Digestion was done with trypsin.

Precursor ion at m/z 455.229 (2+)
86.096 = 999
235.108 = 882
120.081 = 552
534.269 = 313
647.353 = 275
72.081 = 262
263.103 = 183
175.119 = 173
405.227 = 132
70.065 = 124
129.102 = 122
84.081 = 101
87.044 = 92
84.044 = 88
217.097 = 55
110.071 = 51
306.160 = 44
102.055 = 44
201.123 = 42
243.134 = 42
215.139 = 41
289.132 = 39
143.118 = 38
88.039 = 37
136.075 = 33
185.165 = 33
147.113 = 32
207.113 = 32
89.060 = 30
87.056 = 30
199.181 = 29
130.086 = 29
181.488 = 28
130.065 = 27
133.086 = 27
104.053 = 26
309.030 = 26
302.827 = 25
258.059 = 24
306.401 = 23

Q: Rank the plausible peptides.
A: DFLEVMR
ID confidence: high

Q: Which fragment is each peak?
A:
Imm-V	72.081
Imm-E-H2O	84.044
Imm-L/I	86.096
a1	88.039
Imm-E	102.055
Imm-M	104.053
Imm-F	120.081
y1	175.119
LE-CO internal	215.139
a2	235.108
LE internal	243.134
b2	263.103
y2-NH3	289.132
y2	306.160
y3	405.227
y4	534.269
y5	647.353